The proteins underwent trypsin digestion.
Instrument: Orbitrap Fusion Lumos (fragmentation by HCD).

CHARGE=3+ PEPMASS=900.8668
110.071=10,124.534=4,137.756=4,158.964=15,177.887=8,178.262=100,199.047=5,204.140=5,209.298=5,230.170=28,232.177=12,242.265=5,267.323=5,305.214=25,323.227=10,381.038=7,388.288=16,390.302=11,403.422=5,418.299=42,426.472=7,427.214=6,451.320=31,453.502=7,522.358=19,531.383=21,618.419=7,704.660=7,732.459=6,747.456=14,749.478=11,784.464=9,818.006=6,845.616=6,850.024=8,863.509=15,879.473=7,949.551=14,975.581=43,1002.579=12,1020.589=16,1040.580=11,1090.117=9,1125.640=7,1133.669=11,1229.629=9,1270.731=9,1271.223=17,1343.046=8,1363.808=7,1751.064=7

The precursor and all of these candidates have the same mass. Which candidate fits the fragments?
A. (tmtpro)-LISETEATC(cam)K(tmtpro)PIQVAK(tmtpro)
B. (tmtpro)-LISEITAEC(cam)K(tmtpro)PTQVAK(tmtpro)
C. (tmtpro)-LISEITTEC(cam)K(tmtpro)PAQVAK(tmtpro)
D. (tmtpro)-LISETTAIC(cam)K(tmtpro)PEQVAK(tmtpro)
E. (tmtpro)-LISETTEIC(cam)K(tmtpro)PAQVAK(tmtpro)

D
The b and y ion matches total 10 for A, 10 for B, 10 for C, 16 for D and 11 for E.

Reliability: near certain
Labelled peaks:
451.320: y1
522.358: y2
749.478: y4
975.581: y6
784.464: y8^2
418.299: b1
531.383: b2
618.419: b3
747.456: b4
949.551: b6
1020.589: b7
1133.669: b8
863.509: b10^2
1040.580: b13^2
1090.117: b14^2
1125.640: b15^2
732.459: y4-17
1002.579: b7-18
390.302: a1
305.214: tag ion